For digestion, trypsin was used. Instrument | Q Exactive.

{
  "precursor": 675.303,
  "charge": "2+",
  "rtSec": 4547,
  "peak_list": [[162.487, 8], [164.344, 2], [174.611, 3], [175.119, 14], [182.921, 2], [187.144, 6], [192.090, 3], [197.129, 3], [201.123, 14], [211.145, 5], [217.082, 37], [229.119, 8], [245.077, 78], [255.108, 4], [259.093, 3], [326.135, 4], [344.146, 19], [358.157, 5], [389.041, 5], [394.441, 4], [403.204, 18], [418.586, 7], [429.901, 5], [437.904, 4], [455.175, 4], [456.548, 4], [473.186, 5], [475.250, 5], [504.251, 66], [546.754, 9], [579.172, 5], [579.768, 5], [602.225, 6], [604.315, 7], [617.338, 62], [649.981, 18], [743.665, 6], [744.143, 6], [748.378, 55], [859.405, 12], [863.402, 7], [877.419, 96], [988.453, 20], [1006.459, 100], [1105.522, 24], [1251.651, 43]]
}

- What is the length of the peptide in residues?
  A total of 11 residues.

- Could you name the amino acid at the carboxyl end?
  Residue: arginine (R).

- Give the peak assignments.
    175.119 y1 +R
  403.204 y3 +NN
  504.251 y4 +T
  617.338 y5 +L
  748.378 y6 +M
  877.419 y7 +E
  1006.459 y8 +E
  1105.522 y9 +V
  245.077 b2 +DE
  344.146 b3 +V
  473.186 b4 +E
  602.225 b5 +E
  859.405 y7-H2O
  988.453 y8-H2O
  326.135 b3-H2O
  455.175 b4-H2O
  217.082 a2
  201.123 int(EV-CO)
  229.119 int(EV)
  259.093 int(EE)

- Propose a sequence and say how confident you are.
  DEVEEMLTNNR
How sure: 99%